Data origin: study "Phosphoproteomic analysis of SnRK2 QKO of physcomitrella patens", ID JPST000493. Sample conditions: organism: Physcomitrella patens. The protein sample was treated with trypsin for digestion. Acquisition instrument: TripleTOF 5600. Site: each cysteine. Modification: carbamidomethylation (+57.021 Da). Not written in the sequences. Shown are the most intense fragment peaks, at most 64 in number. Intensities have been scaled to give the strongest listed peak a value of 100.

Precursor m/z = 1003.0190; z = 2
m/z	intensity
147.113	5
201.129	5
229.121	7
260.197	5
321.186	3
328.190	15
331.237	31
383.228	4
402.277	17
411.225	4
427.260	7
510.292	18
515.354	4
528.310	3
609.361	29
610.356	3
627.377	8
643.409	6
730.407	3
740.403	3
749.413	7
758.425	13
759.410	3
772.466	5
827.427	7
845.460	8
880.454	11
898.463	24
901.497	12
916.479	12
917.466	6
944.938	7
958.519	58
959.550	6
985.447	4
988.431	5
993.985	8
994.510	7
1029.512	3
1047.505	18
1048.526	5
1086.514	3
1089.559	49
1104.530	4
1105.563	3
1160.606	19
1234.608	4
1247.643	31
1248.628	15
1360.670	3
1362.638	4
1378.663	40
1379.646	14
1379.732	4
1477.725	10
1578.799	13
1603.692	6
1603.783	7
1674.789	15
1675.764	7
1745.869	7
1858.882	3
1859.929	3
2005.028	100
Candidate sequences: {"DLVVTVMSAMGEEQIAALK": 0.99}
Theoretical neutral mass: 2004.0271 Da
Intensity explained: 71%
Bonds covered: 17 of 18
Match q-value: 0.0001
Marked peaks: y9 = 958.519, y10 = 1089.559, y13 = 1378.663, y3 = 331.237, y12 = 1247.643, b6-H2O = 609.361, b9-H2O = 898.463, y11 = 1160.606, b5-H2O = 510.292, b10 = 1047.505, y4 = 402.277, b16 = 1674.789, b3 = 328.190, b7 = 758.425, y15 = 1578.799, y8 = 901.497, b9 = 916.479, y17-NH3++ = 880.454, y14 = 1477.725, b6 = 627.377, b8 = 845.460, b15 = 1603.783, parent-NH3++ = 994.510, b17 = 1745.869, b2 = 229.121, b4 = 427.260, b8-H2O = 827.427, y6 = 643.409, y2 = 260.197, y1 = 147.113, a2 = 201.129, y7 = 772.466, b13 = 1362.638, y5 = 515.354, b11 = 1104.530, b5 = 528.310, b7-H2O = 740.403, b10-H2O = 1029.512, b11-H2O = 1086.514, y13-H2O = 1360.670